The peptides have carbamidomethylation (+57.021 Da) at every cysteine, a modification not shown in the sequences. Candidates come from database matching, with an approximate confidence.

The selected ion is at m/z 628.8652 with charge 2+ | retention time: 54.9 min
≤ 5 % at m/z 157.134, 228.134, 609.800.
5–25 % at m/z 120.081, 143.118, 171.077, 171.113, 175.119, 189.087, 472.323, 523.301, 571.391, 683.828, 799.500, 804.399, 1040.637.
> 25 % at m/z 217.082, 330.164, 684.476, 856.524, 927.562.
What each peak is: y1 +R (175.119) | y4 +ALI (472.323) | y5 +V (571.391) | y6 +L (684.476) | y7 +D (799.500) | y8 +G (856.524) | y9 +A (927.562) | y10 +I (1040.637) | b2 +TD (217.082) | b3 +I (330.164) | a2 (189.087) | int(VA-CO) (143.118) | int(VA) (171.113)
Likeliest peptide: TDIAGDLVALIR (0.99)
Mods: none; Elemental formula: C55H97N15O18; Calculated monoisotopic mass: 1255.7136 Da; Explained intensity: 87%; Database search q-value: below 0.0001; Source protein: Hydrolase (RAM_29000, A0A9R0P0X1); Location: 71-82; Species: Amycolatopsis mediterranei; Residues the ladder does not order: T1-D2, A9-I11

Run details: This one is from Amycolatopsis mediterranei S699. Sample details: material: cells. Cleavage enzyme: trypsin. The instrument used was Q Exactive.